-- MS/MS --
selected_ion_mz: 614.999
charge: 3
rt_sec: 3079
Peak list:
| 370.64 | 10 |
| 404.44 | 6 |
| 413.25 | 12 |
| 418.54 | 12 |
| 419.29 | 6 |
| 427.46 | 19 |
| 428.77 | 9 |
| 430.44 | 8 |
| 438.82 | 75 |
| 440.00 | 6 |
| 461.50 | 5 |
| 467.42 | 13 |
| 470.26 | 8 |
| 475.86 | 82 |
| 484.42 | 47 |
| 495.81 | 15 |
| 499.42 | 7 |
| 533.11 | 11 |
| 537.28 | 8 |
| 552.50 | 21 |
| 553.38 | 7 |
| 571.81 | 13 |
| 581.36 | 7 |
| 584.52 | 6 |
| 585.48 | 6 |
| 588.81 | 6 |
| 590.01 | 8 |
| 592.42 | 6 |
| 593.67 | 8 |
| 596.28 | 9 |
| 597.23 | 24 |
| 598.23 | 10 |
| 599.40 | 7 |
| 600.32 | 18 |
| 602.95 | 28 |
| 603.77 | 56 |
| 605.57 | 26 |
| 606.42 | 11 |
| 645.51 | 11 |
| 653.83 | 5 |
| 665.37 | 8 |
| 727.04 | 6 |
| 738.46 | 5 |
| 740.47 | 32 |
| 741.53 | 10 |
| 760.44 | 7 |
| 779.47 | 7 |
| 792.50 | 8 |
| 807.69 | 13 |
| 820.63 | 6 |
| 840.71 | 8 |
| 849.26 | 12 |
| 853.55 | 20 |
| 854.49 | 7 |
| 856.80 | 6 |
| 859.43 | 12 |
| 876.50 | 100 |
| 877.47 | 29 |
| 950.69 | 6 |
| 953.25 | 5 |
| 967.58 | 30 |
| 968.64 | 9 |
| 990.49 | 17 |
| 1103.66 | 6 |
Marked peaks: 427.46 [b7^2] | 438.82 [y7^2] | 484.42 [b8^2] | 495.81 [y8^2] | 499.42 [b4] | 533.11 [b9^2] | 537.28 [y4] | 552.50 [y9^2] | 590.01 [b10^2] | 653.83 [b11^2] | 665.37 [y5] | 740.47 [b6] | 741.53 [b6 iso1] | 779.47 [y6] | 792.50 [b13^2] | 849.26 [b14^2] | 853.55 [b7] | 854.49 [b7 iso1] | 859.43 [y7-NH3] | 876.50 [y7] | 877.47 [y7 iso1] | 967.58 [b8] | 968.64 [b8 iso1] | 990.49 [y8] | 1103.66 [y9]
Possible sequences:
- IRDNLQLNPNQYNIK - 99%
Elemental formula: C80H131N25O25 | Matched intensity: 51% | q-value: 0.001 | Source protein: Flagellar biosynthesis protein FlhA (flhA, A0AB74QEE4) | Residues: 394-408 | Neutral mass: 1841.975 Da | Order taken from the database: I1-N4, L5-Q6, Y12-N13

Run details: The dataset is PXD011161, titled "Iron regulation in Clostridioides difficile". The material is from Clostridioides difficile 050-P50-2011. Conditions of this sample: material: cells (cytoplasmic proteome); genotype: wild type; treatment: low iron; dose: 0.2 µM iron; time: exponential growth phase; medium: Clostridium difficile minimal medium (CDMM). The digesting enzyme was trypsin. These are CID spectra acquired on LTQ Orbitrap Elite. Fragment tolerance: 0.5 m/z.